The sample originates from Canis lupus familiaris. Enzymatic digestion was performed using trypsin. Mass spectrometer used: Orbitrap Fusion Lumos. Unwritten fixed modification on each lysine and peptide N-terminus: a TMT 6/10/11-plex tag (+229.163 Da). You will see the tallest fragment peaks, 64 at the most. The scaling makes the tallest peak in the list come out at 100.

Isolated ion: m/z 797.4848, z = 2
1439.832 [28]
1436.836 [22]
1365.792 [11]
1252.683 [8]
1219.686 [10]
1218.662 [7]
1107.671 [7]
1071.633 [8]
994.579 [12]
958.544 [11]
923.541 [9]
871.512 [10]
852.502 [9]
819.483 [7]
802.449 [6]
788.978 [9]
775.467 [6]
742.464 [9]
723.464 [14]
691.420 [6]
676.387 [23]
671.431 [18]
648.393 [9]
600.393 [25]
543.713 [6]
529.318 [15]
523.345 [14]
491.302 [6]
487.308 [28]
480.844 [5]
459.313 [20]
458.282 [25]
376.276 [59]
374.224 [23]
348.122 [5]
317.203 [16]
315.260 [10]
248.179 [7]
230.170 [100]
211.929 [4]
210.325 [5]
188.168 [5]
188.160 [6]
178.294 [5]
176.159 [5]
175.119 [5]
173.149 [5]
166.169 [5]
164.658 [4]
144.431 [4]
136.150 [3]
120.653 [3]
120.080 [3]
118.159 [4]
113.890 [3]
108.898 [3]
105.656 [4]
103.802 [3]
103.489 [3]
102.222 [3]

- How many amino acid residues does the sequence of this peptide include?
  11 residues long.

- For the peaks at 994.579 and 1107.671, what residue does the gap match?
  The interval measures 113.092 and matches leucine or isoleucine (L/I), residue mass 113.084.

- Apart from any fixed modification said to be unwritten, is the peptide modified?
  No.

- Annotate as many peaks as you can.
  y1 +K (376.276); y2 +F (523.345); y4 +SI (723.464); y5 +E (852.502); y6 +A (923.541); y7 +A (994.579); y8 +L (1107.671); b1 +S (317.203); b2 +G (374.224); b3 +I (487.308); b4 +L (600.393); b5 +A (671.431); b6 +A (742.464); b7 +E (871.512); b8 +S (958.544); b9 +I (1071.633); a3 (459.313); precursor-NH3++ (788.978); imm(F) (120.080); tag ion (230.170)

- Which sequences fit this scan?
  SGILAAESIFK (confidence 99%)

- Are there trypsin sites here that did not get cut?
  No missed cleavages.

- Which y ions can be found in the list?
  y1, y2, y4, y5, y6, y7 and y8.

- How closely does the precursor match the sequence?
  Error +0.4 ppm vs. calculated m/z 797.4844.

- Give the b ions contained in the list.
  b1, b2, b3, b4, b5, b6, b7, b8 and b9.